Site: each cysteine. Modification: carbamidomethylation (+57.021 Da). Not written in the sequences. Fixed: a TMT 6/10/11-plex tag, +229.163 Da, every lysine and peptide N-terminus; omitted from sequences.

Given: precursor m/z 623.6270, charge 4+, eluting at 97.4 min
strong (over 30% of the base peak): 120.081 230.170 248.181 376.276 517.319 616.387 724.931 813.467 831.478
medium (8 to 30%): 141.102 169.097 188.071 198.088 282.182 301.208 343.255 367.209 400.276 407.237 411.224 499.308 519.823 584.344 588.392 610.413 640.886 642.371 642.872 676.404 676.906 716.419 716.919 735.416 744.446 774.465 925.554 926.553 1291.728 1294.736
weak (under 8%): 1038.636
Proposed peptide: ISSVQSIVPALEIANAHRK [high, 99%]
Modified residues: only the fixed ones | Calculated mass: 2490.4688 Da | Cleavages seen: 13 of 18 | Order not fixed by the main ion series: A14-R18
Marked peaks: y1 (376.28); y6 (925.55); y7 (1038.64); y7++ (519.82); y8++ (584.34); y9++ (640.89); y10++ (676.40); y11++ (724.93); y12++ (774.47); b1 (343.26); b3 (517.32); b4 (616.39); b5 (744.45); b6 (831.48); y11-NH3++ (716.42); b3-H2O (499.31); b6-H2O (813.47); b7-H2O (926.55); a4 (588.39); PA-CO internal (141.10); PA internal (169.10); PAL internal (282.18); PALE internal (411.22); whole tag (230.17); y10++ 13C (676.91); y11-NH3++ 13C (716.92)

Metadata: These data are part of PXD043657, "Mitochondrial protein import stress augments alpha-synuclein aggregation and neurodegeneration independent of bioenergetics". Sample species: Mus musculus. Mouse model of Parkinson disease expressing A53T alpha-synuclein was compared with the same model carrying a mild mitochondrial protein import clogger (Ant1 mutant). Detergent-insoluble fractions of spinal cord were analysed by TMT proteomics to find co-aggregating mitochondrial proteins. Conditions of this sample: material: spinal cord, Triton X-100 insoluble fraction; extract: 0.5% Triton X-100 insoluble fraction. The enzyme used for digestion was trypsin. The data come from Orbitrap Fusion Lumos.